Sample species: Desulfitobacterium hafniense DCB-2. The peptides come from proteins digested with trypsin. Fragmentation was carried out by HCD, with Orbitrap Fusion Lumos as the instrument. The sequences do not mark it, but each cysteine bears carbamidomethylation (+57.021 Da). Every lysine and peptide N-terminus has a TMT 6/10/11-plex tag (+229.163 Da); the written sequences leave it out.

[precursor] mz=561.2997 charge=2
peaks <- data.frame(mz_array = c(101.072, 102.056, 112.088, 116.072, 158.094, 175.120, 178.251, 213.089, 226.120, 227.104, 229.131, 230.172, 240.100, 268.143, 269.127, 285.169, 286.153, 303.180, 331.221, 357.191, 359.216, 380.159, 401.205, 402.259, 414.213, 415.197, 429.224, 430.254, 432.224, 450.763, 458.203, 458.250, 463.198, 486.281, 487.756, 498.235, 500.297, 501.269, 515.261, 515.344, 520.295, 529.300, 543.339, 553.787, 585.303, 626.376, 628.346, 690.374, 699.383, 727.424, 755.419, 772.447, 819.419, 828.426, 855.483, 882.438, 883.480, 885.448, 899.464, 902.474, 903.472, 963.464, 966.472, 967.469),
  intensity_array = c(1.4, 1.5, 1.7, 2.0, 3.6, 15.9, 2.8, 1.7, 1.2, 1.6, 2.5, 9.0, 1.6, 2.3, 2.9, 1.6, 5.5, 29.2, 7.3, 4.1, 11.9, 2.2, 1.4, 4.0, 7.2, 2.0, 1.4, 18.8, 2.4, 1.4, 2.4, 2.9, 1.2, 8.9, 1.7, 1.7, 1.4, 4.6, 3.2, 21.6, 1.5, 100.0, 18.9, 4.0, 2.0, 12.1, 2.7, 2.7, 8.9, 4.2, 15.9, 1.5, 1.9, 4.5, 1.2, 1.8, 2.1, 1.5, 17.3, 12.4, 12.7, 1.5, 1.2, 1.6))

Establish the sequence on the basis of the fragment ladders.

Since the precursor at m/z 561.2997 has charge 2+, its neutral mass is 1120.585 Da.

y series read C-terminus first; origin at water plus a proton (19.018):
y1 175.120: +156.102 = R
y2 303.180: +128.060 = Q
y3 432.224: +129.044 = E
Last y ion to whole peptide (MH+): 689.37 = a stretch that the mass alone does not identify

The b series is read from the N-terminus and starts from a proton (1.007):
b1 359.216: +358.209 = E with the terminal +229.16
b2 430.254: +71.038 = A
b3 543.339: +113.085 = L/I
b4 690.374: +147.035 = M(+15.99)
b5 819.419: +129.045 = E
MH+ less water exceeds the last b ion by 284.16, corresponding to a gap, perhaps Q + R

Calculated mass 1120.575 Da; matched peptide EAIM[Oxidation]EQR. The masses do not tell L from I, so that choice is not read from the ladders.

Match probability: 0.99
What each peak is:
| m/z | ion |
|---|---|
| 101.072 | immonium Q |
| 102.056 | immonium E |
| 112.088 | immonium R-NH3 |
| 158.094 | y1-NH3 |
| 175.120 | y1 |
| 230.172 | tag ion |
| 285.169 | y2-H2O |
| 286.153 | y2-NH3 |
| 303.180 | y2 |
| 331.221 | a1 |
| 359.216 | b1 |
| 402.259 | a2 |
| 414.213 | y3-H2O |
| 415.197 | y3-NH3 |
| 430.254 | b2 |
| 432.224 | y3 |
| 515.261 | y4-CH4SO |
| 515.344 | a3 |
| 529.300 | precursor-CH4SO++ |
| 543.339 | b3 |
| 626.376 | b4-CH4SO |
| 628.346 | y5-CH4SO |
| 690.374 | b4 |
| 699.383 | y6-CH4SO |
| 755.419 | b5-CH4SO |
| 819.419 | b5 |
| 883.480 | b6-CH4SO |